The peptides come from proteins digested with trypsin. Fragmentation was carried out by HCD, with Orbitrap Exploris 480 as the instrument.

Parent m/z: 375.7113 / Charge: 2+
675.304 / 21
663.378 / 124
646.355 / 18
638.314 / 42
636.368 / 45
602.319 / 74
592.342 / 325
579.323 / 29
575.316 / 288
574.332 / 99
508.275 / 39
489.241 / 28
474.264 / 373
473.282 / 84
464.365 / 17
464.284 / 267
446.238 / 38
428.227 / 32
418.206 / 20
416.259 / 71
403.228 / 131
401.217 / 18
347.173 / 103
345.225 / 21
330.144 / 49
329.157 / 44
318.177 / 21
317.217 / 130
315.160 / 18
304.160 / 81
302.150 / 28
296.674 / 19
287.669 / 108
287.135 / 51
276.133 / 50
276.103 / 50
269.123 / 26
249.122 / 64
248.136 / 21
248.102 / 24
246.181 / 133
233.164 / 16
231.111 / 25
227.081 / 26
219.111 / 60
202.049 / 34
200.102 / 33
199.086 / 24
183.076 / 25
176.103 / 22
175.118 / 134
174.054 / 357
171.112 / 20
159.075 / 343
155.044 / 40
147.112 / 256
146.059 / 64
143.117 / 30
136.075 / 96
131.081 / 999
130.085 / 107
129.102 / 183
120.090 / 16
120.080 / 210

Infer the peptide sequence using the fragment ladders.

The precursor is at m/z 375.7113, its charge is 2+, and its neutral mass is 749.408 Da.

y ions read from the C-terminal end; the starting point is water plus a proton (19.018):
y1 147.112: +128.094 = K
y2 246.181: +99.069 = V
y3 317.217: +71.036 = A
y4 464.284: +147.067 = F
y5 592.342: +128.058 = Q
y6 663.378: +71.036 = A
From: last y ion; to: whole peptide (MH+); difference: 87.04 = S

b series, N-terminal residue first, counted from a proton (1.007):
b2 159.075: +158.068 = a gap, perhaps A + S, or G + T
b3 287.135: +128.060 = Q

Calculated mass 749.407 Da; matched peptide SAQFAVK.

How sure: 99%
Peak labels: 131.081 [a2], 159.075 [b2], 592.342 [y5], 575.316 [y5-NH3], 464.284 [y4], 147.112 [y1], 120.080 [imm F], 129.102 [y1-H2O], 246.181 [y2], 317.217 [y3], 663.378 [y6], 130.085 [y1-NH3], 347.173 [int AQF], 219.111 [int FA], 287.135 [b3], 276.133 [int QF], 446.238 [int QFAV], 200.102 [int AQ], 143.117 [int AV-CO], 269.123 [b3-H2O], 318.177 [int FAV], 248.136 [int QF-CO], 418.206 [int AQFA], 171.112 [int AV], 296.674 [y5 2+], 646.355 [y6-NH3]